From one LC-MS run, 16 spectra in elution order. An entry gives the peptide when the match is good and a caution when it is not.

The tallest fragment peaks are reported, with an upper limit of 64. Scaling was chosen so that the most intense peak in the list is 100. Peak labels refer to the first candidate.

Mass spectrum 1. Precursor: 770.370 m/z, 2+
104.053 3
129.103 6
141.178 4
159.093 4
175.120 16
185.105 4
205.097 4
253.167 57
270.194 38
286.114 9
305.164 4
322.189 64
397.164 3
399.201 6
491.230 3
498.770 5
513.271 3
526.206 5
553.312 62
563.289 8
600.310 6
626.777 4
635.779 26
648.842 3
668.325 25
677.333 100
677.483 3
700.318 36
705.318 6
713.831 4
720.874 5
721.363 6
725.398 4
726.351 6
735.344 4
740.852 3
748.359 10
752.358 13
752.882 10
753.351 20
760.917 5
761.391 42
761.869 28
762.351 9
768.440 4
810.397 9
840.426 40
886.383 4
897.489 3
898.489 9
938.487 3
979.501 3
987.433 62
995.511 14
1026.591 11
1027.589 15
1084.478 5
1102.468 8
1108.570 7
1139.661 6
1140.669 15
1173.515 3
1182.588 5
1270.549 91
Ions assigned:
  205.097 y1
  700.318 y5
  886.383 y7
  987.433 y8
  1102.468 y9
  1270.549 y11
  635.779 y11++
  713.831 y12++
  270.194 b2
  553.312 b5
  725.398 b7
  840.426 b8
  498.770 b9++
  563.289 b10++
  1182.588 b11
  668.325 b12++
  397.164 y3-H2O
  526.206 y4-H2O
  626.777 y11-H2O++
  705.318 y12-NH3++
  253.167 b2-NH3
  979.501 b9-NH3
  761.869 parent-NH3++
  159.093 imm. W
Proposed peptides:
1) LRPADTADREGH(+15.99)W (0.75)
2) other (0.25)
Neutral mass: 1538.725 Da

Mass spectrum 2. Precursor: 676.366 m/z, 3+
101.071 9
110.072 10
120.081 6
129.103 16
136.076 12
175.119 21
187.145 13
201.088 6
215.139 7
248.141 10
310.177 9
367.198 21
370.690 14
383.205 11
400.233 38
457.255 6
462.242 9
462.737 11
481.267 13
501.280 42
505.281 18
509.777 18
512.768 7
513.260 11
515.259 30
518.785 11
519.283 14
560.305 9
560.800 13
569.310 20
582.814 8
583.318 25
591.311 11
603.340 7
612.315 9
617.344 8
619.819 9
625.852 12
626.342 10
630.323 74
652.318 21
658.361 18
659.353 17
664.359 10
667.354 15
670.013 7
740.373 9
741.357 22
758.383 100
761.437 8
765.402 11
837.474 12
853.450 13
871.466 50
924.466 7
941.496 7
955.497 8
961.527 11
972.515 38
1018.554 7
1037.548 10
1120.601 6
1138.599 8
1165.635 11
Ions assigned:
  175.119 y1
  400.233 y3
  501.280 y4
  630.323 y5
  758.383 y6
  871.466 y7
  972.515 y8
  941.496 b8
  383.205 y3-NH3
  612.315 y5-H2O
  740.373 y6-H2O
  741.357 y6-NH3
  370.690 y6-H2O++
  853.450 y7-H2O
  955.497 y8-NH3
  924.466 b8-NH3
  462.242 b8-H2O++
  462.737 b8-NH3++
  1037.548 b9-NH3
  518.785 b9-H2O++
  1138.599 b10-NH3
  569.310 b10-H2O++
  625.852 b11-H2O++
  626.342 b11-NH3++
  101.071 a1
  248.141 a2
  187.145 internal LT-CO
  201.088 internal EA
  215.139 internal LT
  110.072 imm. H
  120.081 imm. F
  519.283 b9-H2O++ isotope
Proposed peptides:
1) QFTHKVEALTLQETPQR isolated at M+1 (0.98)
Backbone bonds with an ion: 8 of 16
Neutral mass: 2026.076 Da (M+1 peak)

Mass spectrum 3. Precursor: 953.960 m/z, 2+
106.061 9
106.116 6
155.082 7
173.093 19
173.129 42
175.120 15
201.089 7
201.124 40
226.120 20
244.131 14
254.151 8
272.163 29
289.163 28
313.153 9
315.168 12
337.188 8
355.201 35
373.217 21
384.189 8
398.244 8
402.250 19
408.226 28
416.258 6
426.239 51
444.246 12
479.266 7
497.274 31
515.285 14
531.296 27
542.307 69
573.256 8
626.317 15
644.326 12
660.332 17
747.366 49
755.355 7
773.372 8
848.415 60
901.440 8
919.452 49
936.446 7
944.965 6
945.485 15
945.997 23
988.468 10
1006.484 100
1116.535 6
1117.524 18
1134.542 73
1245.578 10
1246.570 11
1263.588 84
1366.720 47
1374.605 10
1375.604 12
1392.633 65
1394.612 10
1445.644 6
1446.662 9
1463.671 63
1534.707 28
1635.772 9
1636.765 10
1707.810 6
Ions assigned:
  175.120 y1
  289.163 y2
  402.250 y3
  531.296 y4
  660.332 y5
  747.366 y6
  848.415 y7
  919.452 y8
  1006.484 y9
  1134.542 y10
  1263.588 y11
  1392.633 y12
  1463.671 y13
  1534.707 y14
  201.124 b2
  272.163 b3
  444.246 b5
  515.285 b6
  644.326 b7
  773.372 b8
  901.440 b9
  988.468 b10
  1116.535 y10-H2O
  1117.524 y10-NH3
  1245.578 y11-H2O
  1246.570 y11-NH3
  1375.604 y12-NH3
  1445.644 y13-H2O
  254.151 b3-H2O
  355.201 b4-H2O
  426.239 b5-H2O
  497.274 b6-H2O
  626.317 b7-H2O
  755.355 b8-H2O
  173.129 a2
  155.082 internal AT-H2O
  173.093 internal AT
  201.089 internal AE
  226.120 internal ATA-H2O
  244.131 internal ATA
  315.168 internal ATAA
Proposed peptides:
1) SIATAAEQ(+0.98)QSATSEEINR (0.99)
Backbone bonds with an ion: 16 of 17
Neutral mass: 1905.905 Da

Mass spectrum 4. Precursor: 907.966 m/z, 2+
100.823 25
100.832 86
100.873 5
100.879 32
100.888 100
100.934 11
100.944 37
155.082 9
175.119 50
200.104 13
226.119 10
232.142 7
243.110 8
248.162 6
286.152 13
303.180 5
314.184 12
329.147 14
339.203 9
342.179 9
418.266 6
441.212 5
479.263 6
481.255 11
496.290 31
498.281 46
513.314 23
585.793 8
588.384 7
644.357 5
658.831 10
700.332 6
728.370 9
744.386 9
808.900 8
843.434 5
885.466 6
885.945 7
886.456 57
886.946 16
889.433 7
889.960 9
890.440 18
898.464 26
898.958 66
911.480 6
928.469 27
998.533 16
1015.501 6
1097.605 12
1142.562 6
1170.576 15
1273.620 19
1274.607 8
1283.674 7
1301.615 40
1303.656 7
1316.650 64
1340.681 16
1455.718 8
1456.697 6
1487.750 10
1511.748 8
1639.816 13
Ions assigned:
  175.119 y1
  303.180 y2
  513.314 y4
  644.357 y5
  886.456 y8
  1015.501 y9
  1316.650 y12
  658.831 y12++
  843.434 y16++
  243.110 b4
  342.179 b5
  498.281 b6
  928.469 b10
  1170.576 b13
  585.793 b13++
  1301.615 b14
  1511.748 b16
  1639.816 b17
  286.152 y2-NH3
  496.290 y4-NH3
  1455.718 y13-NH3
  728.370 y13-NH3++
  481.255 b6-NH3
  314.184 a5
  1273.620 a14
  898.464 parent-H2O++
  898.958 parent-NH3++
  155.082 internal PG
  339.203 internal PLQ
Proposed peptides:
1) AGGGVRPGFEGGQMPLQR isolated at M+1 (0.99)
Backbone bonds with an ion: 10 of 17
Neutral mass: 1813.917 Da (M+1 peak)

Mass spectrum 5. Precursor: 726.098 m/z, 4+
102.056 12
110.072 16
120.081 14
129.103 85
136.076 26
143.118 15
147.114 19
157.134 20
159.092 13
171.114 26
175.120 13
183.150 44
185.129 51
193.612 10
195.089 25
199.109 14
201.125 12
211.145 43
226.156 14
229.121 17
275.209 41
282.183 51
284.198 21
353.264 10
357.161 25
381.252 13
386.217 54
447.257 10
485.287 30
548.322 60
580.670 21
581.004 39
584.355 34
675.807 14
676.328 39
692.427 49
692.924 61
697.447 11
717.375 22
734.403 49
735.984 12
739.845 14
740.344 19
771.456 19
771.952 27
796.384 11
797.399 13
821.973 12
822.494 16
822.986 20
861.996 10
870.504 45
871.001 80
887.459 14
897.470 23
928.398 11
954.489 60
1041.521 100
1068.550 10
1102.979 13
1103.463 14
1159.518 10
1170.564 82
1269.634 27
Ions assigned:
  175.120 y1
  386.217 y4
  193.612 y4++
  485.287 y5
  584.355 y6
  697.447 y7
  195.089 b2
  928.398 b17++
  1102.979 b20++
  1159.518 b21++
  110.072 imm. H
  120.081 imm. F
  136.076 imm. Y
Proposed peptides:
1) GHNFTLNADFDKVDTAAYDALVVPGGR plus a calcium ion in place of two protons (+37.947 Da), site not determined (0.40)
2) other (0.60)
Neutral mass: 2900.363 Da

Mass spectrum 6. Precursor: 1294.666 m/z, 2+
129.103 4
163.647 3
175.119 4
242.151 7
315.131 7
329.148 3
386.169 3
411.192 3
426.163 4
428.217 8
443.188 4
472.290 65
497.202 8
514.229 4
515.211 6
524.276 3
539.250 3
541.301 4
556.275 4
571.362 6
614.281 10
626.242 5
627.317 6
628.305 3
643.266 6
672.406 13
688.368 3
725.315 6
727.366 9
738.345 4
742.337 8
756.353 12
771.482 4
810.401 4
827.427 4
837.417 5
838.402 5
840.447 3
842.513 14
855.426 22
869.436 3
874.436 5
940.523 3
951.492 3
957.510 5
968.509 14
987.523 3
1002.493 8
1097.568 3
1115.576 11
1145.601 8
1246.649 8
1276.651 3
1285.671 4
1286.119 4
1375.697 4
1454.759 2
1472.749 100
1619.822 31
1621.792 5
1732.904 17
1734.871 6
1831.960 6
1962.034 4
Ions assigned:
  175.119 y1
  472.290 y4
  571.362 y5
  672.406 y6
  771.482 y7
  842.513 y8
  1145.601 y11
  1246.649 y12
  1375.697 y13
  1472.749 y14
  1619.822 y15
  1732.904 y16
  1831.960 y17
  242.151 b2
  428.217 b4
  556.275 b5
  627.317 b6
  756.353 b7
  855.426 b8
  968.509 b9
  1115.576 b10
  940.523 y9-NH3
  411.192 b4-NH3
  539.250 b5-NH3
  738.345 b7-H2O
  837.417 b8-H2O
  838.402 b8-NH3
  951.492 b9-NH3
  1097.568 b10-H2O
  827.427 a8
  315.131 internal QGE
  329.148 internal EQA
  386.169 internal GEQA
  443.188 internal QGEQ
Proposed peptides:
1) IQGEQAEVLFPETGMDAVTVPLSR isolated at M+1 (0.99)
Backbone bonds with an ion: 17 of 23
Neutral mass: 2587.317 Da (M+1 peak)

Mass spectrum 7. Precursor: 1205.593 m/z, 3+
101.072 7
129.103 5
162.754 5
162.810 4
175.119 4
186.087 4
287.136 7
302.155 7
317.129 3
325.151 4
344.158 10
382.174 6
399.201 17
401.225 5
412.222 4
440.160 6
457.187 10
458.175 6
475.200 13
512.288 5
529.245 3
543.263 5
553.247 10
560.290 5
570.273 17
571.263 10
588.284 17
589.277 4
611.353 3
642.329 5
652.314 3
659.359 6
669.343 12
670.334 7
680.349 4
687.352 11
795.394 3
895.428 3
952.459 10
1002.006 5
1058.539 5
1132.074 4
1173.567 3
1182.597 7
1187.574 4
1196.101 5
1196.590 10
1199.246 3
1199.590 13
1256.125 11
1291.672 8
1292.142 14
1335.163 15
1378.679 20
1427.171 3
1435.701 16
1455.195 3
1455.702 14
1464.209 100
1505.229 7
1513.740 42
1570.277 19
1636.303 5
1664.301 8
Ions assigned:
  175.119 y1
  680.349 y11++
  795.394 y13++
  895.428 y15++
  952.459 y16++
  1002.006 y17++
  1058.539 y18++
  1132.074 y19++
  1182.597 y20++
  1256.125 y21++
  1335.163 y23++
  1378.679 y24++
  1435.701 y25++
  1464.209 y26++
  1513.740 y27++
  1570.277 y28++
  1664.301 y30++
  287.136 b3
  344.158 b4
  475.200 b5
  588.284 b6
  687.352 b7
  1427.171 y25-NH3++
  1455.195 y26-H2O++
  1455.702 y26-NH3++
  1505.229 y27-NH3++
  457.187 b5-H2O
  458.175 b5-NH3
  570.273 b6-H2O
  571.263 b6-NH3
  669.343 b7-H2O
  670.334 b7-NH3
  1187.574 b23-H2O++
  560.290 a6
  659.359 a7
  1199.246 parent-H2O+++
  1199.590 parent-NH3+++
  186.087 internal GQ
  302.155 internal GML
  317.129 internal QGM
  401.225 internal GMLV
  101.072 imm. Q
Proposed peptides:
1) TGQGMLVGNSSAFTFLVNAETEHNEYVAARPFR isolated at M+1 (0.99)
Backbone bonds with an ion: 18 of 32
Neutral mass: 3613.757 Da (M+1 peak)

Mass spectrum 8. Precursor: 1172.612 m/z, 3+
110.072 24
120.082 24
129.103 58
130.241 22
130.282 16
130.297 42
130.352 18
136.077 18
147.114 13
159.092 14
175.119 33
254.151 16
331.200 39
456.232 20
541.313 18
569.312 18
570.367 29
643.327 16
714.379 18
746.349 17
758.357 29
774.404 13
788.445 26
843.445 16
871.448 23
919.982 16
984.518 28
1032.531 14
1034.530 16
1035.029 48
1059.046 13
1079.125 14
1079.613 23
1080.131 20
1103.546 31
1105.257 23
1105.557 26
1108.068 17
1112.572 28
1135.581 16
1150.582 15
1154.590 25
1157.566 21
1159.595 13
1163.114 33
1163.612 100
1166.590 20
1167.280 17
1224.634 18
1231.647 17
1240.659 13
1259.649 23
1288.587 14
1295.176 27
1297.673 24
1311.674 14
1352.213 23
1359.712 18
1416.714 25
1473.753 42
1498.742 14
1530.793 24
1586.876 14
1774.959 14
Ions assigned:
  147.114 y1
  331.200 y3
  714.379 y7
  1157.566 y11
  1288.587 y12
  871.448 y16++
  1159.595 y21++
  1259.649 y23++
  1295.176 y24++
  1473.753 y27++
  456.232 b5
  569.312 b6
  129.103 y1-H2O
  1498.742 y14-NH3
  1166.590 parent-NH3+++
  254.151 internal GPV
  136.077 imm. Y
Proposed peptides:
1) AMGPVIDELAAEYEGKVLIVKMNVDDNPATPSK isolated at M+1 (0.90)
Backbone bonds with an ion: 11 of 32
Neutral mass: 3514.814 Da (M+1 peak)

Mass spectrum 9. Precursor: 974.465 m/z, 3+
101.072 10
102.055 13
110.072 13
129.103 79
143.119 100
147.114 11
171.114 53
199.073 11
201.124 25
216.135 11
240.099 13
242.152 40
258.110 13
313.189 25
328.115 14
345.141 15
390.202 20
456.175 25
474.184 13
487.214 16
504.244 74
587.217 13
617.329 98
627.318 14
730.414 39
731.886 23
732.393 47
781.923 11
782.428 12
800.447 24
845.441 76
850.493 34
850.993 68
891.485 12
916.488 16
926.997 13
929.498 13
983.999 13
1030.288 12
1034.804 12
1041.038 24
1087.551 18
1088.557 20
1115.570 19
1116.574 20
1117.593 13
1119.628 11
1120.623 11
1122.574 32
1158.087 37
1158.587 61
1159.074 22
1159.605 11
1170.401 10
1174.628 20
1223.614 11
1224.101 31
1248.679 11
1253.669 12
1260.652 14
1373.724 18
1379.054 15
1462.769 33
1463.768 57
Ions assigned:
  800.447 y7
  929.498 y8
  1115.570 y9
  1462.769 y12
  731.886 y12++
  1041.038 y18++
  1122.574 y19++
  1158.087 y20++
  1223.614 y21++
  474.184 b4
  782.428 y7-H2O
  199.073 b2-H2O
  328.115 b3-H2O
  456.175 b4-H2O
  587.217 b5-H2O
  102.055 a1
  101.072 imm. Q
  110.072 imm. H
  732.393 y12++ isotope
  1116.574 y9 isotope
  1158.587 y20++ isotope
  1463.768 y12 isotope
Proposed peptides:
1) ESEQMAYN(+0.98)DAAFVPLHWEPLSWAAR isolated at M+2 (0.85)
2) ESEQMAYNDAAFVPLHWEPLSWAAR isolated at M+3 (0.05)
Either deamidation, or the instrument picked a heavier isotope.
Backbone bonds with an ion: 8 of 24
Neutral mass: 2920.373 Da (M+2 peak)

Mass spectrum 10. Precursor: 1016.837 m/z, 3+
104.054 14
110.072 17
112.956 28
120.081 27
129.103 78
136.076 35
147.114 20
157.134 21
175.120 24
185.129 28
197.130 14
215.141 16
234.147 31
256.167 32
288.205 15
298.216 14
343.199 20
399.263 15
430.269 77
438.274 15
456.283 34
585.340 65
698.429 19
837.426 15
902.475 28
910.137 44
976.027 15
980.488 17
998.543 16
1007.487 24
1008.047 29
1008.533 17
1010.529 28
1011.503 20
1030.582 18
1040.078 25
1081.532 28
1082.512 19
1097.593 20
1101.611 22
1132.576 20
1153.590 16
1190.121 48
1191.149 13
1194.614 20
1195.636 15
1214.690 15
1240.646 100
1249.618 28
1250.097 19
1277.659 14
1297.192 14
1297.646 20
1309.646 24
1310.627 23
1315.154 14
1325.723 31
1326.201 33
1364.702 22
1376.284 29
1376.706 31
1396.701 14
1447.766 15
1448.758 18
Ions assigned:
  147.114 y1
  234.147 y2
  430.269 y4
  980.488 y9
  1081.532 y10
  1194.614 y11
  1132.576 y20++
  1249.618 y22++
  1315.154 y23++
  1396.701 y24++
  256.167 b3
  1310.627 b11
  1309.646 b23++
  1240.646 y22-H2O++
  129.103 a2
  104.054 imm. M
  110.072 imm. H
  120.081 imm. F
  136.076 imm. Y
Proposed peptides:
1) GVVYMSFHFLEEATNKLTNSAYDPVSK isolated at M+1 (0.90)
Backbone bonds with an ion: 11 of 26
Neutral mass: 3047.489 Da (M+1 peak)

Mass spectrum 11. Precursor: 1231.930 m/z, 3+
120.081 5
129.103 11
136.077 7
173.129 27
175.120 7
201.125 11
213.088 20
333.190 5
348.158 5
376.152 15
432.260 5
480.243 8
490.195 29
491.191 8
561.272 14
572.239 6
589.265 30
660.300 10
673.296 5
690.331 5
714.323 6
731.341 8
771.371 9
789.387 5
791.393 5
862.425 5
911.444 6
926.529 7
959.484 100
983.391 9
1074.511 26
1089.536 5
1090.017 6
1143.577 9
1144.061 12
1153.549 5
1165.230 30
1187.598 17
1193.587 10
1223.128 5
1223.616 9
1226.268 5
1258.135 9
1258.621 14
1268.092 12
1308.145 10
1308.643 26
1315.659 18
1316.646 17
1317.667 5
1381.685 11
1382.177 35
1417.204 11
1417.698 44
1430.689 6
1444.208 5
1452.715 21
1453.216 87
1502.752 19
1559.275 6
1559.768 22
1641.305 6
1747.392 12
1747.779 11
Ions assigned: no assignments
Proposed peptides: no peptide assigned
Neutral mass: 3692.768 Da

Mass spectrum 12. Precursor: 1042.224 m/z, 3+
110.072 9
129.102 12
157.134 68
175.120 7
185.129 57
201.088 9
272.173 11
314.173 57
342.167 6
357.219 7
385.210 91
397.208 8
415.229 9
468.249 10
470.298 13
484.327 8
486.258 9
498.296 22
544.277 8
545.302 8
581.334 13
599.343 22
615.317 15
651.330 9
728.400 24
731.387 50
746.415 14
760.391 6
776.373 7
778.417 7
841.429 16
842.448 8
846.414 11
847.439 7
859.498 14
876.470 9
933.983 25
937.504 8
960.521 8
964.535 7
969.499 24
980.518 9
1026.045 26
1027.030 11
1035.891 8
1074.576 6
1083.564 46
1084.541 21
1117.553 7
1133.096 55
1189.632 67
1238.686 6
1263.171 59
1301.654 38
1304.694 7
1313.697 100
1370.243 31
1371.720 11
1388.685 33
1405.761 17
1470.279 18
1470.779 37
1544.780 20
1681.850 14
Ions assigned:
  175.120 y1
  272.173 y2
  545.302 y5
  731.387 y6
  846.414 y7
  1301.654 y12
  651.330 y12++
  1388.685 y13
  1544.780 y15
  1681.850 y16
  841.429 y16++
  933.983 y18++
  969.499 y19++
  1026.045 y20++
  1083.564 y21++
  1133.096 y22++
  1189.632 y23++
  1263.171 y24++
  1313.697 y25++
  1370.243 y26++
  1405.761 y27++
  937.504 y27+++
  1470.279 y28++
  980.518 y28+++
  185.129 b2
  314.173 b3
  385.210 b4
  498.296 b5
  599.343 b6
  746.415 b7
  859.498 b8
  1304.694 y25-H2O++
  581.334 b6-H2O
  728.400 b7-H2O
  1074.576 b22-NH3++
  157.134 a2
  470.298 a5
  1035.891 parent-H2O+++
  201.088 internal EA
  110.072 imm. H
  1470.779 y28++ isotope
Proposed peptides:
1) AIEALTFLVDLAGKHGVSPSGTIDWATTPR isolated at M+1 (0.99)
Backbone bonds with an ion: 20 of 29
Neutral mass: 3123.650 Da (M+1 peak)

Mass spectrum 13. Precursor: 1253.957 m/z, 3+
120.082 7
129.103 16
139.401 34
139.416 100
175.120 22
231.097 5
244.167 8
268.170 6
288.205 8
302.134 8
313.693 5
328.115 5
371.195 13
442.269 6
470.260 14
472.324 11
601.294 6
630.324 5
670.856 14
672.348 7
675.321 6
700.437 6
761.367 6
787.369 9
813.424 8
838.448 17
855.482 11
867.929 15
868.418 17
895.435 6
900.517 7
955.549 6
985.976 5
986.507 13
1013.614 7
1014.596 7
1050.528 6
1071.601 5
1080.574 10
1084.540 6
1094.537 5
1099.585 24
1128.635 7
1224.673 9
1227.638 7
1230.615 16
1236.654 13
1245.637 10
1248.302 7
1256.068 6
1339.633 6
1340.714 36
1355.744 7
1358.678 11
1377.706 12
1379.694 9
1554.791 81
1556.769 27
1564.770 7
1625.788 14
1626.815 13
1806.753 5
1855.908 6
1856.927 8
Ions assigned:
  175.120 y1
  288.205 y2
  472.324 y4
  700.437 y6
  900.517 y8
  1013.614 y9
  1128.635 y10
  1340.714 y12
  670.856 y12++
  371.195 b4
  470.260 b5
  601.294 b6
  672.348 b7
  787.369 b8
  986.507 b10
  1099.585 b11
  1230.615 b12
  1377.706 b13
  867.929 b17++
  1094.537 b22-H2O++
  129.103 a2
  442.269 a5
  302.134 internal TEA
  328.115 internal PDD
  120.082 imm. F
Proposed peptides:
1) GVVDVMADKALMFGENGAVTEAP(+15.99)VPDDLAEEVAILR isolated at M+2 (0.65)
2) GVVDVMADKALM(+15.99)FGEN(+0.98)GAVTEAPVPDDLAEEVAILR isolated at M+1 (0.20)
Neutral mass: 3758.849 Da (M+2 peak)

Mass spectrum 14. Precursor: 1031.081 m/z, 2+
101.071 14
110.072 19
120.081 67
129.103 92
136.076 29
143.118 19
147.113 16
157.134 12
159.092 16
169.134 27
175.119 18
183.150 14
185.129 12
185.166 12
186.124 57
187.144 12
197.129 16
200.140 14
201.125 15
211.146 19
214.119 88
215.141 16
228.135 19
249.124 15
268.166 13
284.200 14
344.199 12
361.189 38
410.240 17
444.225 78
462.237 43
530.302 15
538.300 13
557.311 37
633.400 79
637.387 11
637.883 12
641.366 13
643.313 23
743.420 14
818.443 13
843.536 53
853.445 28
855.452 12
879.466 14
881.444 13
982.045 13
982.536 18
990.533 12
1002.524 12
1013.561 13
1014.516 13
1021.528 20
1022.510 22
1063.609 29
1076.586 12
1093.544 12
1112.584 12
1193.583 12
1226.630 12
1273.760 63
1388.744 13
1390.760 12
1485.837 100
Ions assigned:
  147.113 y1
  633.400 y5
  843.536 y7
  1273.760 y11
  637.387 y11++
  1485.837 y13
  743.420 y13++
  214.119 b2
  361.189 b3
  462.237 b4
  129.103 y1-H2O
  444.225 b4-H2O
  557.311 b5-H2O
  186.124 a2
  183.150 internal LP-CO
  187.144 internal TL-CO
  197.129 internal TL-H2O
  211.146 internal LP
  215.141 internal TL
  249.124 internal FT
  268.166 internal PLG
  641.366 internal PLGYPI
  643.313 internal PDPLGY
  120.081 imm. F
  136.076 imm. Y
  637.883 y11++ isotope
Proposed peptides:
1) NVFTLPDPLGYPIPIYIK isolated at M+1 (0.99)
Backbone bonds with an ion: 8 of 17
Neutral mass: 2060.147 Da (M+1 peak)

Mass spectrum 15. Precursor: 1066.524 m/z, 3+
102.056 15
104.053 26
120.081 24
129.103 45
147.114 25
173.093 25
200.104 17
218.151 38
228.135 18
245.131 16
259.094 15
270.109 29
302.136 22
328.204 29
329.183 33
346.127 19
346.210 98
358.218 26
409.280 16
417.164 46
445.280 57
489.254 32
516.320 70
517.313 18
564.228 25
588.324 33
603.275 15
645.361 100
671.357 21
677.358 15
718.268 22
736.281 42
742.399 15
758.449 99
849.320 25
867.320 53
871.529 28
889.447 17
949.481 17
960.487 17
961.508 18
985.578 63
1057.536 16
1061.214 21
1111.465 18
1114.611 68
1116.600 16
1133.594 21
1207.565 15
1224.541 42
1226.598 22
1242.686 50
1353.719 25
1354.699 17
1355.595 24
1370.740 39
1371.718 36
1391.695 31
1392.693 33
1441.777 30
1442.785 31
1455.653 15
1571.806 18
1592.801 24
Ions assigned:
  147.114 y1
  218.151 y2
  346.210 y3
  445.280 y4
  516.320 y5
  645.361 y6
  758.449 y7
  871.529 y8
  985.578 y9
  1114.611 y10
  1242.686 y11
  1370.740 y12
  1441.777 y13
  417.164 b4
  564.228 b5
  736.281 b7
  867.320 b8
  1111.465 b10
  1224.541 b11
  1355.595 b12
  129.103 y1-H2O
  329.183 y3-NH3
  1353.719 y12-NH3
  677.358 y12-NH3++
  270.109 b3-H2O
  718.268 b7-H2O
  849.320 b8-H2O
  173.093 internal TA
  200.104 internal AQ
  228.135 internal NI
  245.131 internal PF
  259.094 internal EE
  302.136 internal TAE
  346.127 internal SEE
  489.254 internal MPFL
  588.324 internal PFLMV
  102.056 imm. E
  104.053 imm. M
  120.081 imm. F
  1442.785 y13 isotope
Proposed peptides:
1) ASEEFGDMPFLMVTAEAQQENIIEAVQAK isolated at M+1 (0.98)
Backbone bonds with an ion: 20 of 28
Neutral mass: 3196.550 Da (M+1 peak)

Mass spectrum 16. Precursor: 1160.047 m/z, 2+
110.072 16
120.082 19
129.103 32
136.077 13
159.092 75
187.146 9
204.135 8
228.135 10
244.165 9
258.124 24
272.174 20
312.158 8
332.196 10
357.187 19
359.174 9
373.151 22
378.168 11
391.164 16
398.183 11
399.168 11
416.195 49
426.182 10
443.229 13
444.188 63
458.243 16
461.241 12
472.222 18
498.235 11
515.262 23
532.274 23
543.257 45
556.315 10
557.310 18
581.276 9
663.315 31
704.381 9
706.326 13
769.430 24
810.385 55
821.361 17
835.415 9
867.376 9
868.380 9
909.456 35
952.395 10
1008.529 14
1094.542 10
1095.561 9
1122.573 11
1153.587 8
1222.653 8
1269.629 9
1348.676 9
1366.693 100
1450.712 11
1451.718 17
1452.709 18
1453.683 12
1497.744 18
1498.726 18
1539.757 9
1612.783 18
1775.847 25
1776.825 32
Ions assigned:
  204.135 y2
  332.196 y3
  461.241 y4
  532.274 y5
  663.315 y6
  810.385 y7
  909.456 y8
  1008.529 y9
  1122.573 y10
  1269.629 y11
  1366.693 y12
  1497.744 y13
  1612.783 y14
  1775.847 y15
  444.188 b4
  543.257 b5
  706.326 b6
  821.361 b7
  952.395 b8
  129.103 y1-H2O
  443.229 y4-H2O
  1348.676 y12-H2O
  426.182 b4-H2O
  416.195 a4
  515.262 a5
  258.124 internal AW
  359.174 internal PFN
  373.151 internal DAW
  378.168 internal VYD
  458.243 internal PFNV
  472.222 internal DAWV
  557.310 internal PFNVV
  704.381 internal PFNVVF
  120.082 imm. F
  136.077 imm. Y
  159.092 imm. W
Proposed peptides:
1) ADAWVYDMPFNVVFMAEQGK isolated at M+1 (0.98)
Backbone bonds with an ion: 15 of 19
Neutral mass: 2318.079 Da (M+1 peak)

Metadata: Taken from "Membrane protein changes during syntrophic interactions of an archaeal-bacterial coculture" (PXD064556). Organisms in this study: Nitratidesulfovibrio vulgaris str. Hildenborough and Methanococcus maripaludis S2. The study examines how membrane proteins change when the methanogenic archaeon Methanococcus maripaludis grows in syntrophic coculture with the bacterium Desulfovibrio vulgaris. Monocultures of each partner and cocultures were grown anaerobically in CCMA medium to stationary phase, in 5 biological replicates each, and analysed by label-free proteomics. The proteins were cleaved with trypsin. Spectra were recorded on Orbitrap Exploris 480 using HCD fragmentation.